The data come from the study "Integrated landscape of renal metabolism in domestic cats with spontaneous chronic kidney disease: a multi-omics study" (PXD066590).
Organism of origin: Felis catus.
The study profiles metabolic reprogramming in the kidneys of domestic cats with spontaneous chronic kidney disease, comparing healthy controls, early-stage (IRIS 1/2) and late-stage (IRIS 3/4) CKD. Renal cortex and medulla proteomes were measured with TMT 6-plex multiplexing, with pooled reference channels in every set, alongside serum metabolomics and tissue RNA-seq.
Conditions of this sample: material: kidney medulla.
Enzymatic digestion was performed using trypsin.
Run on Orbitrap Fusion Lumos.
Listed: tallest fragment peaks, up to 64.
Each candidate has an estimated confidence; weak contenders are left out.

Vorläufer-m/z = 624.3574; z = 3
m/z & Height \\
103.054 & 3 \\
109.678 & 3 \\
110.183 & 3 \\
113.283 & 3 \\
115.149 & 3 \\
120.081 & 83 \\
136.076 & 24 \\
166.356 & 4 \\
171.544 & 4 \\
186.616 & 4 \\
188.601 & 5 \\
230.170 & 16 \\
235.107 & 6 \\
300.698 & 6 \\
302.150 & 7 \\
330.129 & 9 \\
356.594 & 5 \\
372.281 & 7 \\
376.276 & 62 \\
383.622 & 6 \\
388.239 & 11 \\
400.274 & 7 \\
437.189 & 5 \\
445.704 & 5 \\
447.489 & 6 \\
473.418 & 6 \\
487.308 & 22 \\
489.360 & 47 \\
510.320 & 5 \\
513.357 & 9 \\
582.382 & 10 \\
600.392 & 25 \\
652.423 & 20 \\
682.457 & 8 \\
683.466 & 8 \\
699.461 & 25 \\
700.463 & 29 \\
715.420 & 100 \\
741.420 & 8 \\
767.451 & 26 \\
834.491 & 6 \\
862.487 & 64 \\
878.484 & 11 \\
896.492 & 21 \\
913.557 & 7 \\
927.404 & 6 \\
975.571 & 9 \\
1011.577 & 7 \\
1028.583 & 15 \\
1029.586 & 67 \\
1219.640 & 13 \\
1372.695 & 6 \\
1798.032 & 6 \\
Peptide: (tmt)-SAVLDFIEDYLK(tmt) - 99%
Mods: a TMT 6/10/11-plex tag on the N-terminus and a TMT 6/10/11-plex tag on K12
Monoisotopic mass: 1870.0494 Da
Mass error: +0.5 ppm
Intensity explained: 65%
Cleavages seen: 10 of 11
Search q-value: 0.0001
Residues whose order the peaks leave open: S1-A2
Annotated peaks: [(120.081, "immonium F"), (136.076, "immonium Y"), (230.170, "cleaved tag"), (376.276, "y1"), (388.239, "b2"), (487.308, "b3"), (489.360, "y2"), (582.382, "b4-18"), (600.392, "b4"), (652.423, "y3"), (715.420, "b5"), (767.451, "y4"), (834.491, "a6"), (862.487, "b6"), (878.484, "y5-18"), (896.492, "y5"), (975.571, "b7"), (1219.640, "b9")]